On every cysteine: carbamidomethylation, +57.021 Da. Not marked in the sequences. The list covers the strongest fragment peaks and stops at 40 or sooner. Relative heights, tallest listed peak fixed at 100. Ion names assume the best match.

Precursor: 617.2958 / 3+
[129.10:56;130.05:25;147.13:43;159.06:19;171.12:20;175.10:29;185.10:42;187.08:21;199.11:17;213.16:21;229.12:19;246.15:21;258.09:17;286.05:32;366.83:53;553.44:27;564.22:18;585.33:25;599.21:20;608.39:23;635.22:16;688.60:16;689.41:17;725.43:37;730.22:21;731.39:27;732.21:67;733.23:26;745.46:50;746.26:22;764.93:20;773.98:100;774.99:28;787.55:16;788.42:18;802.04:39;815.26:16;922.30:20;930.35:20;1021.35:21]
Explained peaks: 147.13 (y1 +K), 564.22 (y5), 635.22 (y6 +A), 732.21 (y7 +P), 366.83 (y7^2+), 930.35 (y9 +PT), 725.43 (y14^2+), 773.98 (y15^2+ +P), 608.39 (b12^2+), 788.42 (b16^2+), 129.10 (y1-H2O), 258.09 (y2-NH3), 764.93 (y15-H2O^2+), 185.10 (b2-H2O), 286.05 (b3-H2O), 599.21 (b12-H2O^2+), 175.10 (a2), 815.26 (y8-H2O or y16-H2O^2+), 733.23 (y7 13C)
Rank 1: DSTPPGHVEPTPAMSAQK (90%)
Formula: C78H124N22O28S; Monoisotopic mass: 1848.8676 Da; Mass error: -1.1 ppm; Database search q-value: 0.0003; From protein: Protein split ends (spen, Q8SX83); Order not fixed by the main ion series: D1-T3, P5-E9, P10-T11, M14-A16

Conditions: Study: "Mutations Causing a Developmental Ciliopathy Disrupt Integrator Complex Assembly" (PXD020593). The study's record names Drosophila melanogaster and Homo sapiens. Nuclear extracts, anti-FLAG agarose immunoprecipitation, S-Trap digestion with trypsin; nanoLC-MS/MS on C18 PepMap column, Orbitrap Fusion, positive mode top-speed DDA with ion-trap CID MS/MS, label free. Sample conditions: strain: S2. The protease here was trypsin. Note that the instrument was Orbitrap Fusion. Expect fragment mass errors of up to 0.5 m/z.